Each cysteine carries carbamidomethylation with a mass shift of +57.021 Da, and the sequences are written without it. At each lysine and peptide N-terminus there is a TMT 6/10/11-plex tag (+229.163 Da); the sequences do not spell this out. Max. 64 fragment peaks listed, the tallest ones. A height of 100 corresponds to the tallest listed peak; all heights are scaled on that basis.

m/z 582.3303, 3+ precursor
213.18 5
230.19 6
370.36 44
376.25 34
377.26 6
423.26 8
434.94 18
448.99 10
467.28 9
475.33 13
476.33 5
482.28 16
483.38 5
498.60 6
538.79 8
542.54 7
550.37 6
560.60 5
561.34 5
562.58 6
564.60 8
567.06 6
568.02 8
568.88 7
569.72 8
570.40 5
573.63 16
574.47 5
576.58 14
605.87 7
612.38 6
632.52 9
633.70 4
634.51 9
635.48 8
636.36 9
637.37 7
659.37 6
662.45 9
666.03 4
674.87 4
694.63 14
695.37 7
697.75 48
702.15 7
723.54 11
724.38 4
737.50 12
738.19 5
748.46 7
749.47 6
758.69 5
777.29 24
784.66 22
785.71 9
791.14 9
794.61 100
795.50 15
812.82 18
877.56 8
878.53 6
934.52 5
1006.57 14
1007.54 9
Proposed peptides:
* LEYLEETRPIPR	99%
Modifications: only the fixed ones
Theoretical neutral mass: 1743.9722 Da
Precursor error: -1.8 ppm
Backbone bonds with an ion: 6 of 11
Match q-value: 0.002
From protein: Maleylacetoacetate isomerase (Gstz1, P57113)
Residues: 76-87
Order taken from the database: E2-L4, T7-R8, P9-I10, P11-R12
Assignments: 370.36 [y6(2+)], 434.94 [y7(2+)], 482.28 [y4], 576.58 [precursor-H2O(3+)], 1006.57 [b6], 737.50 [b10(2+)], 632.52 [b8(2+)], 1007.54 [b6 isotope], 877.56 [b5], 748.46 [b4], 702.15 [y11(2+)], 483.38 [y4 isotope]

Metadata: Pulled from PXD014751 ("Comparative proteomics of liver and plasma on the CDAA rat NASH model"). The sample derives from Rattus norvegicus. Liver homogenised, or plasma depleted of six abundant proteins; SDS denaturation, TCEP/iodoacetamide, acetone precipitation, trypsin/LysC digest, TMT labelling, high-pH reversed-phase fractionation into 8 fractions; nanoLC C18 75 cm, Orbitrap Fusion Lumos SPS-MS3. Recorded for this sample: strain: Han Wistar (RjHan:WI); time: 12 weeks on diet; diet: CDAA and CSAA animals mixed in one TMT plex. For digestion, trypsin was used. Instrument: Orbitrap Fusion Lumos; fragmentation: CID. Fragment masses are of low resolution, good to about 0.5 m/z.